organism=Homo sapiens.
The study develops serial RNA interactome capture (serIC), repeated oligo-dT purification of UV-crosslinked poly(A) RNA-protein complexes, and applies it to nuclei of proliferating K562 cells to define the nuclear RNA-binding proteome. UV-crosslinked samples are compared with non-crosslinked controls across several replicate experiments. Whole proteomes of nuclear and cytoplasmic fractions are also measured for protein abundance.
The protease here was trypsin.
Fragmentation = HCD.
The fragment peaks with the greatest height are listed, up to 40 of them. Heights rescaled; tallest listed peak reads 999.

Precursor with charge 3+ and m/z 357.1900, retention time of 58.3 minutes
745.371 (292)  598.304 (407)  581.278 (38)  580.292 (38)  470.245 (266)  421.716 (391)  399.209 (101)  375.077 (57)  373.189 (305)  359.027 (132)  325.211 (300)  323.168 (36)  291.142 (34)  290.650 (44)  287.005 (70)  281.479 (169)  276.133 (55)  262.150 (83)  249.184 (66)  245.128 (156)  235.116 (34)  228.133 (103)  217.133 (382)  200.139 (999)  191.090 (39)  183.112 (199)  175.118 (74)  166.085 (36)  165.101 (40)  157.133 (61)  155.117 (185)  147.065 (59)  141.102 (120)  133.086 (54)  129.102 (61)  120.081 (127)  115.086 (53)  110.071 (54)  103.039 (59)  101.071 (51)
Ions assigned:
| m/z | ion |
|---|---|
| 175.118 | y1 +R |
| 262.150 | y2 +S |
| 399.209 | y3 +H |
| 470.245 | y4 +A |
| 598.304 | y5 +Q |
| 745.371 | y6 +F |
| 373.189 | y6^2 |
| 421.716 | y7^2 +P |
| 281.479 | y7^3 |
| 228.133 | b2 +NI |
| 580.292 | y5-H2O |
| 581.278 | y5-NH3 |
| 290.650 | y5-H2O^2 |
| 291.142 | y5-NH3^2 |
| 200.139 | a2 |
| 217.133 | internal PF-CO |
| 245.128 | internal PF |
| 276.133 | internal FQ |
| 101.071 | imm. Q |
| 110.071 | imm. H |
| 120.081 | imm. F |
First choice: NIPFQAHSR
How sure: 99%
Modifications: none | Chemical formula: C47H72N16O13 | Precursor mass error: +1.6 ppm | Backbone bonds with an ion: 7 of 8 | Protein match: Probable RNA-binding protein 19 (RBM19, Q9Y4C8) | Position in protein: 838-846 | Protein's organism: Homo sapiens | Precursor neutral mass: 1068.548 Da | Order not fixed by the main ion series: N1-I2